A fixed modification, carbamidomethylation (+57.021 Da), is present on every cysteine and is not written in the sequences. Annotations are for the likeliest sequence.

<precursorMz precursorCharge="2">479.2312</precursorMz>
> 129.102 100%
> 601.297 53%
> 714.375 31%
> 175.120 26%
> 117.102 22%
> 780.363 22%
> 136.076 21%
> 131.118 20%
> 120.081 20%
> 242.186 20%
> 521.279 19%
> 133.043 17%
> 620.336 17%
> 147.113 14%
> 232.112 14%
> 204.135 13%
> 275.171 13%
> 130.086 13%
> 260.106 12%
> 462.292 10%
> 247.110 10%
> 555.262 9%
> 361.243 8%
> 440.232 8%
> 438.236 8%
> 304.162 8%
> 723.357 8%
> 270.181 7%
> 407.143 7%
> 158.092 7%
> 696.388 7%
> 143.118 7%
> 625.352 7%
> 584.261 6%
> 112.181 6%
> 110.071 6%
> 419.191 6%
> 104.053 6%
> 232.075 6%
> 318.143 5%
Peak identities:
m/z 147.113: y_1 +K
m/z 204.135: y_2 +G
m/z 275.171: y_3 +A
m/z 438.236: y_4 +Y
m/z 129.102: y_1-H2O
m/z 130.086: y_1-NH3
m/z 620.336: y_6-CH4SO
m/z 104.053: immonium M
m/z 133.043: immonium C(cam)
m/z 136.076: immonium Y
Possible peptides:
1. ICVM(ox)YAGK	fairly high
Calculated monoisotopic mass: 956.4460 Da; Precursor mass error: +2.0 ppm; Bond coverage: 4 of 7; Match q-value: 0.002; Neutral mass: 956.448 Da; Order not shown by the fragments: I1-M4
Likely also present: VCAYTTLK, charge 2, m/z 478.25; its peaks: b_2 260.106, y_3 361.243, y_4 462.292, y_5 625.352, y_6 696.388

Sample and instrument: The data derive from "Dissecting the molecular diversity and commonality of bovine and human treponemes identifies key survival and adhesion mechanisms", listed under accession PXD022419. Conditions of this sample: organism: Treponema pedis; material: cell pellet. Proteolysis was carried out with trypsin. The data come from Q Exactive.